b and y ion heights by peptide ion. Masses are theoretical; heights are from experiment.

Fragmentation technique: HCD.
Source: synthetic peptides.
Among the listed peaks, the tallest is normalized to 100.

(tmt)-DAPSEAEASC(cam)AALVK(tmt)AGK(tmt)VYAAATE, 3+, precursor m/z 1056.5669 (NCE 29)
345.197  100 b1
416.234  96 b2
729.362  27 b5
783.966  31 y11++
833.501  15 y12++
929.441  19 b7
961.080  15 y15++
980.017  96 b15++
1015.535  73 b16++
1138.631  42 y9
1209.668  35 y10
1220.170  23 y20++
1376.733  42 y23++
1412.252  23 y24++
1566.926  27 y11

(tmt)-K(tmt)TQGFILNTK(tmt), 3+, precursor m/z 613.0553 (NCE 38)
294.218  5 b1++
344.742  6 b2++
376.276  28 y1
408.771  16 b3++
409.271  6 y5++
437.282  37 b4++
477.323  29 y2
510.816  100 b5++
511.316  44 y7++
567.358  60 b6++
587.428  7 b1
591.366  59 y3
623.900  33 b7++
680.921  17 b8++
688.476  3 b2
704.450  52 y4
731.445  4 b9++
816.534  5 b3
817.534  17 y5
873.556  7 b4
964.603  3 y6
1020.624  15 b5
1021.624  12 y7
1133.708  8 b6
1149.683  3 y8
1246.792  4 b7

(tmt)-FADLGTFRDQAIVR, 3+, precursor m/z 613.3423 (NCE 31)
175.119  30 y1
377.239  5 b1
458.309  2 y4
563.303  52 b3
569.316  5 b8++
586.367  12 y5
626.830  12 b9++
638.362  100 y11++
676.387  5 b4
690.859  5 b10++
701.394  8 y6
726.378  15 b11++
731.394  5 y13++
733.408  8 b5
782.920  22 b12++
832.454  22 b13++
834.456  5 b6

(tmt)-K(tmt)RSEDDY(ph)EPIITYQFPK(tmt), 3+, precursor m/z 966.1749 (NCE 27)
372.268  5 b2++
376.276  13 y1
473.328  100 y2
480.306  7 b4++
537.819  44 b5++
563.329  3 y7++
595.333  71 b6++
620.397  47 y3
668.397  11 y9++
716.847  6 b7++
748.456  28 y4
781.369  75 b8++
829.895  12 b9++
886.437  66 b10++
911.519  25 y5
942.979  89 b11++
993.503  25 b12++
1012.567  43 y6
1075.035  14 b13++
1125.651  24 y7
1139.064  48 b14++
1212.598  43 b15++
1335.787  18 y9
1707.860  7 y11
1822.887  6 y12

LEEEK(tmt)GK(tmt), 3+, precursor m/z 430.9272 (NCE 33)
243.134  15 b2
376.276  4 y1
395.781  33 y3++
433.297  19 y2
460.302  24 y4++
524.824  100 y5++
589.345  51 y6++